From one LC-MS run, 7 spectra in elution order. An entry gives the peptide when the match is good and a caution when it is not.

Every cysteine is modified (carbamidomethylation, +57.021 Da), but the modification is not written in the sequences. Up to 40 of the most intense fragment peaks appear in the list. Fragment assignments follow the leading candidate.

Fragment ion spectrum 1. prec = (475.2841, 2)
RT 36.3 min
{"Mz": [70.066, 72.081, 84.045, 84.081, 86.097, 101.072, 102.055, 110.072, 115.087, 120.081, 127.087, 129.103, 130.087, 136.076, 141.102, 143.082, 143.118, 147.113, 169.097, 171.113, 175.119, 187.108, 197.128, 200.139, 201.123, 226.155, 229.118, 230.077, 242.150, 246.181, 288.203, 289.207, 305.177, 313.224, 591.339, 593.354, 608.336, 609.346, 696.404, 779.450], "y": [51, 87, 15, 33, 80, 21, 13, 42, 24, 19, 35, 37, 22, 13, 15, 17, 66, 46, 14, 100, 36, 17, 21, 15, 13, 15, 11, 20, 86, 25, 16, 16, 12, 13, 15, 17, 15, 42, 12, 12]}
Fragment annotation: {"y1": 175.119, "y2": 288.203, "y5": 609.346, "y5^2+": 305.177, "y7": 779.450, "b2": 171.113, "b3": 242.150, "a2": 143.118, "internal-AA-CO": 115.087, "internal-AA": 143.082, "imm P": 70.066, "imm V": 72.081, "imm L/I": 86.097, "imm H": 110.072}
Best candidate: VAAVP[Oxidation]AHIR (40%); alternatively VAAVPAH[Oxidation]IR (20%)
The fragments leave the site open.

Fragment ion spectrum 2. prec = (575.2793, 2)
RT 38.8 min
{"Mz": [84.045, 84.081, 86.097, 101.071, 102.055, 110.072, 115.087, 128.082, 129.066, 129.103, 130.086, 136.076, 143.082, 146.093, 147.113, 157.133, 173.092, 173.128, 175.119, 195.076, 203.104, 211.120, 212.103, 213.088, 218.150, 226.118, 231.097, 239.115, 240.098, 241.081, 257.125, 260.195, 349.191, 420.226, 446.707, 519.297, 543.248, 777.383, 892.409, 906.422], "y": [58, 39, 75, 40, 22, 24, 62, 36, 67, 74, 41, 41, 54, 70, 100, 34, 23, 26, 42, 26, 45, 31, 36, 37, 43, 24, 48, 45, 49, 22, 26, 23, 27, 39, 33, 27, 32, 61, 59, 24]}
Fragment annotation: {"y1": 147.113, "y2": 218.150, "y3": 349.191, "y4": 420.226, "y5": 519.297, "y7": 777.383, "y8": 906.422, "b2": 143.082, "y1-H2O": 129.103, "y1-NH3": 130.086, "b3-H2O": 226.118, "a2": 115.087, "imm E-H2O": 84.045, "imm K-NH3": 84.081, "imm E": 102.055}
Best candidate: AATEEEVAMAK (99%)

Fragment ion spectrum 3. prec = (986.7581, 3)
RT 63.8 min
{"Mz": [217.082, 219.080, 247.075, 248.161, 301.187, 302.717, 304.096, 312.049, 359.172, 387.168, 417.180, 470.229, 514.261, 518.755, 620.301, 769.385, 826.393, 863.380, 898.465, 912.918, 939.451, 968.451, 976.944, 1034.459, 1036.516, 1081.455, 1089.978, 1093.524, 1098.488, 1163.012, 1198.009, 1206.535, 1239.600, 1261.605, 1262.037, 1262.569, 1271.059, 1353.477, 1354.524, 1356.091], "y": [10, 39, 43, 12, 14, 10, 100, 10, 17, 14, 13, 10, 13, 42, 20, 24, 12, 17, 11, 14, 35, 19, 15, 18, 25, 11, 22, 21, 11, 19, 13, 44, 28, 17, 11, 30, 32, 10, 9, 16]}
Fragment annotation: {"y2": 248.161, "y4": 514.261, "y7": 898.465, "y10": 1239.600, "y10^2+": 620.301, "y14^2+": 863.380, "y15^2+": 912.918, "y16^2+": 976.944, "y17^2+": 1034.459, "y18^2+": 1098.488, "y19^2+": 1163.012, "y20^2+": 1206.535, "y21^2+": 1271.059, "y23^2+": 1356.091, "b2": 247.075, "b3": 304.096, "b4": 417.180, "y16-NH3^2+": 968.451, "y18-NH3^2+": 1089.978, "y20-NH3^2+": 1198.009, "y21-H2O^2+": 1262.037, "a2": 219.080, "internal-ES": 217.082}
Best candidate: DMGLESEQDQVNNEEPEDREVHETK isolated at M+1 (90%)

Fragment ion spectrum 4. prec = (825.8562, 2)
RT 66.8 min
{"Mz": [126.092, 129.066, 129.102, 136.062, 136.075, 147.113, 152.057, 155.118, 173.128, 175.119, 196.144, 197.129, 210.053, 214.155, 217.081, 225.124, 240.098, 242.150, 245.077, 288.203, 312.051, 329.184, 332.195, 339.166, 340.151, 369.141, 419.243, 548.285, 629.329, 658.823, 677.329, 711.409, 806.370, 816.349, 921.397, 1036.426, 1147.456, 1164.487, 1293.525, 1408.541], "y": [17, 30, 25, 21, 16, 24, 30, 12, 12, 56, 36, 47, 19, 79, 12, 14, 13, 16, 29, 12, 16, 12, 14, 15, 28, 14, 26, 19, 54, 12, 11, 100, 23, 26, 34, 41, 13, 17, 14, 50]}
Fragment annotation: {"y1": 175.119, "y2": 288.203, "y3": 419.243, "y4": 548.285, "y5": 677.329, "y6": 806.370, "y7": 921.397, "y8": 1036.426, "y9": 1164.487, "y10": 1293.525, "y11": 1408.541, "b2": 242.150, "y9-NH3": 1147.456, "b2-NH3": 225.124, "b3-H2O": 339.166, "b3-NH3": 340.151, "a2": 214.155, "a3": 329.184, "parent-H2O^2+": 816.349, "internal-DE-CO": 217.081, "internal-DE": 245.077}
Best candidate: QIDEQDDEEEMIR isolated at M+1 (99%)

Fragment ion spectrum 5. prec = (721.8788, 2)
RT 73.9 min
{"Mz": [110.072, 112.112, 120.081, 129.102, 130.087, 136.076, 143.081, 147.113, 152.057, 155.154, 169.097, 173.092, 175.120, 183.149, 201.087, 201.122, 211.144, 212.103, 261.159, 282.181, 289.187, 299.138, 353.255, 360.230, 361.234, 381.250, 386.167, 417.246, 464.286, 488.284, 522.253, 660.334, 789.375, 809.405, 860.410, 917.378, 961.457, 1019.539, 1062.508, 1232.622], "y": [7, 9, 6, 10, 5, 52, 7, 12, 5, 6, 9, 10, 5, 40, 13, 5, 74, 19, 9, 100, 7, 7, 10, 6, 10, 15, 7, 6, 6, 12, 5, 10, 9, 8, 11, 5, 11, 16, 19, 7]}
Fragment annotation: {"y1": 147.113, "y3": 289.187, "y4": 417.246, "y5": 488.284, "y7": 660.334, "y8": 789.375, "y9": 860.410, "y10": 961.457, "y11": 1062.508, "y13": 1232.622, "b2": 211.144, "b3": 282.181, "b4": 381.250, "y1-H2O": 129.102, "y1-NH3": 130.087, "y2-NH3": 201.122, "b5-H2O": 464.286, "a1": 112.112, "a2": 183.149, "a4": 353.255, "internal-AA": 143.081, "internal-TA": 173.092, "internal-AE": 201.087, "internal-DAQA": 386.167}
Best candidate: [Delta:H(2)C(2)]-IAAVTTAEGDAQAAK (85%)

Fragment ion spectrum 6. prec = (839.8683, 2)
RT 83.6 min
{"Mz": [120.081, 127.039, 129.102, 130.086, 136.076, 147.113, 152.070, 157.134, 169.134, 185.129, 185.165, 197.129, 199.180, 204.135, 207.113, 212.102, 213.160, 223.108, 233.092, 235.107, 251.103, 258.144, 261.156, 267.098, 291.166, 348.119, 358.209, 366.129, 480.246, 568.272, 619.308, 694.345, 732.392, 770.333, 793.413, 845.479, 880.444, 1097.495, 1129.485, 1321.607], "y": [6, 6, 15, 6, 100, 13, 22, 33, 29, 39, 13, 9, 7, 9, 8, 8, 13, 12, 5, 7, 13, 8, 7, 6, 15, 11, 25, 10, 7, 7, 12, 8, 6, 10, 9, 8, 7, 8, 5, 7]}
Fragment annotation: {"y1": 147.113, "y2": 204.135, "y3": 291.166, "y5": 568.272, "y7": 770.333, "y10": 1129.485, "b2": 185.129, "y1-H2O": 129.102, "y1-NH3": 130.086, "a2": 157.134, "internal-PV-CO": 169.134, "internal-PV": 197.129, "internal-AY-CO": 207.113, "internal-YS-CO": 223.108, "internal-YS-H2O": 233.092, "internal-AY": 235.107, "internal-YS": 251.103, "internal-YSD-H2O": 348.119, "internal-YSD": 366.129, "imm Y": 136.076}
Best candidate: LAYSDPVM[Dioxidation]SDNYSGK (85%)

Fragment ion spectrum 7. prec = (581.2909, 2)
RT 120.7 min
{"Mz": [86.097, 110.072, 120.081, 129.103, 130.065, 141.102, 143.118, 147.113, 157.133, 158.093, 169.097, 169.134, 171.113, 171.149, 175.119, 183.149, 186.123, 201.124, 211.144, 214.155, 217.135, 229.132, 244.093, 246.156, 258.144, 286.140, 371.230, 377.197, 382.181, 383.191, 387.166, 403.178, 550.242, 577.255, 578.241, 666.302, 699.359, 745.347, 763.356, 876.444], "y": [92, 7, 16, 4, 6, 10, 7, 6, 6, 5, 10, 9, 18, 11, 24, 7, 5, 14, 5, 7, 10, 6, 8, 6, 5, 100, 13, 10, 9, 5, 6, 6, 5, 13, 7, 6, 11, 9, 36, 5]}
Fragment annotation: {"y1": 175.119, "y2": 246.156, "y3": 377.197, "y5": 666.302, "y6": 763.356, "y6^2+": 382.181, "y7": 876.444, "b2": 171.113, "b3": 286.140, "y1-NH3": 158.093, "y2-NH3": 229.132, "y4-H2O": 577.255, "y4-NH3": 578.241, "a2": 143.118, "a3": 258.144, "internal-PA-CO": 141.102, "internal-PA": 169.097, "internal-LP-CO": 183.149, "internal-LP": 211.144, "internal-GDLP": 383.191, "internal-PAW[Dioxidation]": 387.166, "imm L/I": 86.097}
Best candidate: LGDLPAW[Dioxidation]MAR (85%)

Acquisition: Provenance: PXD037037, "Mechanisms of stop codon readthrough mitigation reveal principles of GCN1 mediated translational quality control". Organisms in this study: Caenorhabditis elegans and Homo sapiens. Enzymatic digestion was performed using trypsin. Instrument: Q Exactive HF, HCD.